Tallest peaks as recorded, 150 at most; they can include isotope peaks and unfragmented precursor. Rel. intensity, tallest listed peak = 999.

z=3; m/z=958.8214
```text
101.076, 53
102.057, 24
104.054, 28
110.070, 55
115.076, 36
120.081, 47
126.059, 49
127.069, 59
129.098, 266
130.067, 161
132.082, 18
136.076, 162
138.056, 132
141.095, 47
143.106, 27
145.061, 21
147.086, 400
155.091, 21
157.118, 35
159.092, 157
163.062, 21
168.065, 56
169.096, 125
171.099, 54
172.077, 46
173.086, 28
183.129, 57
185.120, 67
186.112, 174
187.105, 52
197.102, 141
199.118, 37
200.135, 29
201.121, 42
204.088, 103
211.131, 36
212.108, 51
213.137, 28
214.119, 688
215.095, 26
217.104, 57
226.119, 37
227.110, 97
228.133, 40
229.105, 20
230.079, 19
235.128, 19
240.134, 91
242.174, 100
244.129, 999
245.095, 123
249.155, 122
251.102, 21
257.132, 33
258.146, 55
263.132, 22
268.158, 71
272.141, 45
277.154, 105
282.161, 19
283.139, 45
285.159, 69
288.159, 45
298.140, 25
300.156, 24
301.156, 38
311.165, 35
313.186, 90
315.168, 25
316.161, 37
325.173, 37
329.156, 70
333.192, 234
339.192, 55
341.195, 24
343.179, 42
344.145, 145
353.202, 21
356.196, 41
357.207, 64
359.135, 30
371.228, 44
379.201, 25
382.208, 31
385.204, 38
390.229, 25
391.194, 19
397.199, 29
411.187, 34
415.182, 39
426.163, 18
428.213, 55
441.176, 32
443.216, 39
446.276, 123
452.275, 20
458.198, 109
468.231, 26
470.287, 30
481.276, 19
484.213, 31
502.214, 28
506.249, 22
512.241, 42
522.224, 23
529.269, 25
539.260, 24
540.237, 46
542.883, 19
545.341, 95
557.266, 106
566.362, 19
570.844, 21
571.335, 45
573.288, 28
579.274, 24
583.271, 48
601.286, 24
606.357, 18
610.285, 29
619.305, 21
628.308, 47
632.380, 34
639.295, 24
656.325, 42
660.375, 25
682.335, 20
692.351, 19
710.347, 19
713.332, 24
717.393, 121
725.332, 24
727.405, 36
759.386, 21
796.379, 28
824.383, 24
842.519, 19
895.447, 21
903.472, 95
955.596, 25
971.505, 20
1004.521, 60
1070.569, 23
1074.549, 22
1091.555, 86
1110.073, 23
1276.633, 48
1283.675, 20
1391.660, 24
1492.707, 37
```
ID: VNVDEVASVIKEVTDGQSTWGDVLWK [99%]
Formula: C128H200N32O43; Monoisotopic mass: 2873.4447 Da; Mass error: -0.8 ppm; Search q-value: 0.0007; Protein: glycine--tRNA ligase (KY290_019018, A0ABQ7VFV0); Position in protein: 590-615; Taxon: Solanum tuberosum; Measured neutral mass: 2873.442 Da
Peak identities: 159.092 -> imm W | 214.119 -> b2 | 240.134 -> internal-VAS-H2O | 258.146 -> internal-VAS | 300.156 -> internal-EVA | 313.186 -> b3 | 333.192 -> y2 | 344.145 -> internal-VDE | 359.135 -> internal-WGD | 371.228 -> internal-IKE | 411.187 -> b4-NH3 | 415.182 -> internal-DEVA | 428.213 -> b4 | 443.216 -> internal-VDEV | 446.276 -> y3 | 545.341 -> y4 | 639.295 -> b6-NH3 | 656.325 -> b6 | 660.375 -> y5 | 717.393 -> y6 | 895.447 -> b9-H2O | 903.472 -> y7 | 1004.521 -> y8 | 1074.549 -> y19++ | 1091.555 -> y9 | 1110.073 -> y20++ | 1276.633 -> y11 | 1283.675 -> b12 | 1391.660 -> y12 | 1492.707 -> y13

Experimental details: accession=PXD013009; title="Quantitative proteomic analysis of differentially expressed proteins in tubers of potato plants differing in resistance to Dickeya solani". Taxonomy: Solanum tuberosum. Experimental condition: material: tuber tissue. Proteolytic enzyme: trypsin. Spectra from Q Exactive.